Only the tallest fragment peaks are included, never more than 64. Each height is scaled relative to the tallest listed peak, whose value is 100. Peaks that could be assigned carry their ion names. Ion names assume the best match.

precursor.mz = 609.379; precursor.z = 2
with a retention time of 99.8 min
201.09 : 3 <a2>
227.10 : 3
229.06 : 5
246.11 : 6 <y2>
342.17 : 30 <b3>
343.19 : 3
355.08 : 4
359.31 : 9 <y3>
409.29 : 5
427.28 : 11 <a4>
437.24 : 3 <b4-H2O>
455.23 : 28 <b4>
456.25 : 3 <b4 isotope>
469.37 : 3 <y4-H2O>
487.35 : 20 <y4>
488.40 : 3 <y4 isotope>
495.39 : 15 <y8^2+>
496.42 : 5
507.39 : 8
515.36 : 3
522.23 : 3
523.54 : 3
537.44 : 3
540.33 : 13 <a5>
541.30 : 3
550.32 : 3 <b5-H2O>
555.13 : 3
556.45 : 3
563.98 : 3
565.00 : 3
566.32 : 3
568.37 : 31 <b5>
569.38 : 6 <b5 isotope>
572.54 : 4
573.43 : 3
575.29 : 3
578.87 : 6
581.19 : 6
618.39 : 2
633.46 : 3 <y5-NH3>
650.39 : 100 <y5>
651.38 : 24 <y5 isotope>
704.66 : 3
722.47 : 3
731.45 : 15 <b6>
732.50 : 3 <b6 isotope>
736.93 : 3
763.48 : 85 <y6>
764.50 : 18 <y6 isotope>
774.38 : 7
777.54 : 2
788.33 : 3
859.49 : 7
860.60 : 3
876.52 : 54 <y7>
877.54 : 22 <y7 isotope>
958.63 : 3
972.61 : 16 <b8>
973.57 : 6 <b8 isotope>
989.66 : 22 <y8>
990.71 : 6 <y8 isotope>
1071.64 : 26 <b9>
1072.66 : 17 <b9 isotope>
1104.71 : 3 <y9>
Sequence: LDILLYQLVK
Estimated confidence: 99%
Elemental formula: C59H100N12O15 | Monoisotopic mass: 1216.7431 Da | Matched intensity: 83% | Protein match: Arginine--tRNA ligase (argS, Q602D8) | Position in protein: 351-360 | Species: Mesomycoplasma hyopneumoniae | Residues whose order the peaks leave open: none

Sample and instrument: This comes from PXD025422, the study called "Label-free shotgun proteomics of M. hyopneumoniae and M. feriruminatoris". The study's record names Mesomycoplasma hyopneumoniae 232 and Mycoplasma feriruminatoris. Conditions of this sample: strain: 232; material: cells; medium: Hayflick medium without glucose with 0.5% sodium pyruvate; time: 48 h growth. Proteins were digested with trypsin. Peptides were fragmented with CID and the spectra were recorded on LTQ Orbitrap Velos. Expect fragment mass errors of up to 0.5 m/z.